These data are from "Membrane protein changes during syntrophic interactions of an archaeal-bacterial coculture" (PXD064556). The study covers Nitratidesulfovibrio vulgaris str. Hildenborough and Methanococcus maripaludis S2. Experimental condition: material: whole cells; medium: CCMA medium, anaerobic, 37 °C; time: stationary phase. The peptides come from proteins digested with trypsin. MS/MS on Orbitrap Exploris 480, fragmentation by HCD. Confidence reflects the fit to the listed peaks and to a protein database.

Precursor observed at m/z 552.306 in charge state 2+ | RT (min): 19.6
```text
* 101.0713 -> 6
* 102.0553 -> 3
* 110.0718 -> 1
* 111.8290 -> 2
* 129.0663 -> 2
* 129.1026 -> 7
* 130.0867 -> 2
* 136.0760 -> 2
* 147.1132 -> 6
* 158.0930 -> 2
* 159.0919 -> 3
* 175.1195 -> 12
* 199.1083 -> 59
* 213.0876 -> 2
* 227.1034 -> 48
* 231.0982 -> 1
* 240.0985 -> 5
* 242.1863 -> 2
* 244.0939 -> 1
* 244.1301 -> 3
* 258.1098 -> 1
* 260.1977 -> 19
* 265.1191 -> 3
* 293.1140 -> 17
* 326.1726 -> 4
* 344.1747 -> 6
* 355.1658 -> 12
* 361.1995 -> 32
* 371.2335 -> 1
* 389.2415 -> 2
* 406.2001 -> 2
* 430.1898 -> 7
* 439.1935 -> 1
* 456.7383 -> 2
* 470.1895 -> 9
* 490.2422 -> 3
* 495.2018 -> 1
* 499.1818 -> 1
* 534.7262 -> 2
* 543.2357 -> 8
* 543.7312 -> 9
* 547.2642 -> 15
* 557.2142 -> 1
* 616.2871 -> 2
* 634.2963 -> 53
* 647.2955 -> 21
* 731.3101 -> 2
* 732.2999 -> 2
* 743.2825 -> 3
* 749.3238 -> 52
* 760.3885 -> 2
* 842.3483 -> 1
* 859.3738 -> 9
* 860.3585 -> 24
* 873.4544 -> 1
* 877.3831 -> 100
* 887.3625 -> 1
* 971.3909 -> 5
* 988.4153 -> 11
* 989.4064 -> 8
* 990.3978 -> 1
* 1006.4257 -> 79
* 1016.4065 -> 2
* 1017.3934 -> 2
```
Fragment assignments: y1 +K 147.1132 | y2 +L 260.1977 | b5 543.2357 | b7 +TS 731.3101 | y1-H2O 129.1026 | y1-NH3 130.0867 | y2-H2O 242.1863 | a1 102.0553 | imm(Q) 101.0713
What it could be: {"(+42.01)-SGDLQTSILK": 0.65}
Observed mass: 1102.597 Da